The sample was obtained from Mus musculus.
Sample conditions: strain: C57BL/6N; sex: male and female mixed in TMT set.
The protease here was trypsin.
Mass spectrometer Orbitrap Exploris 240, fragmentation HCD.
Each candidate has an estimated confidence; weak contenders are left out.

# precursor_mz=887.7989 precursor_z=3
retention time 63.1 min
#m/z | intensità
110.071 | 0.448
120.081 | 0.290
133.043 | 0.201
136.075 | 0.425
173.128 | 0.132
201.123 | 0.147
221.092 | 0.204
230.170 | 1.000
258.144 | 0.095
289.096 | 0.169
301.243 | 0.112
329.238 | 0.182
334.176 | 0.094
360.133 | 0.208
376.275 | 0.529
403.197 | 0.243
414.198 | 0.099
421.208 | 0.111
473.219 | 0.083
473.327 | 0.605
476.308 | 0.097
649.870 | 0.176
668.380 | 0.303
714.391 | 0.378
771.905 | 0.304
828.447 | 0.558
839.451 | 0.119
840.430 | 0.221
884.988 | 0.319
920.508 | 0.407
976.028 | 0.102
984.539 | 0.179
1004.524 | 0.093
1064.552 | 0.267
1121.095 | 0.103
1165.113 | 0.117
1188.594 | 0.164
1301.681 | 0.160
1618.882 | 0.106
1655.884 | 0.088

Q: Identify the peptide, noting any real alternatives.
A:
* YGISLC(cam)QAILDETK(tmt)GDYEK(tmt) (confidence 99%)

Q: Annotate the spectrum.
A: 230.17 = intact tag, 828.45 = y10^2+, 376.28 = y1, 136.08 = immonium Y, 920.51 = y12^2+, 714.39 = y8^2+, 884.99 = y11^2+, 771.91 = y9^2+, 668.38 = y3, 1064.55 = y14^2+, 403.20 = b4-H2O, 840.43 = y5, 360.13 = int C(cam)QA, 221.09 = b2, 133.04 = immonium C(cam), 984.54 = y13^2+, 649.87 = y7^2+, 289.10 = int C(cam)Q, 201.12 = int IS, 173.13 = int IS-CO, 421.21 = b4, 1121.10 = y15^2+, 976.03 = y13-NH3^2+, 258.14 = int GIS, 334.18 = b3, 1655.88 = y10, 473.22 = int LC(cam)QA

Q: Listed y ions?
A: y1, y3, y5, y7, y8, y9, y10, y11, y12, y13, y14 and y15.

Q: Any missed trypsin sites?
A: Yes: after K14 (1 in all).

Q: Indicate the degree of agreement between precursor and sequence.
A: Calculation gives m/z 887.7997, hence an error of -0.9 ppm.